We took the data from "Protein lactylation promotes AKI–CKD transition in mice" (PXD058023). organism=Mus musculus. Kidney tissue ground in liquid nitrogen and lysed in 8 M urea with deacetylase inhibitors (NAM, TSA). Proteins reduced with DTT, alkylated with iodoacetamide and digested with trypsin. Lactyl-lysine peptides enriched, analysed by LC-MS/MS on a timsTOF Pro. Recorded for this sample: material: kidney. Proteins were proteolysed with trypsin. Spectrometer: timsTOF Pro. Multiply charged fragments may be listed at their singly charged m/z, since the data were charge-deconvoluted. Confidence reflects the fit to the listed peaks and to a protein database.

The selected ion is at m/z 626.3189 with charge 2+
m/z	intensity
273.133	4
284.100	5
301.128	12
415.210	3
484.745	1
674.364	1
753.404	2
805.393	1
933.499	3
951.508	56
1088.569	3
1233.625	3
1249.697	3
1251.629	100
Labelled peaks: y(3) (415.210), y(6) (753.404), y(8) (951.508), y(9) (1088.569), b(2) (301.128), y(8)-H2O (933.499), a(2) (273.133), precursor (1251.629), internal PTQPLH (674.364)
Candidate sequences: {"YHPTQPLHMK": "probable"}
PTMs: none; Calculated mass: 1250.6230 Da; Mass error: +0.2 ppm; Explained intensity: 94%; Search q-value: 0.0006; Source protein: D-amino-acid oxidase (Dao, P18894); Position in protein: 23-32; Precursor neutral mass: 1250.623 Da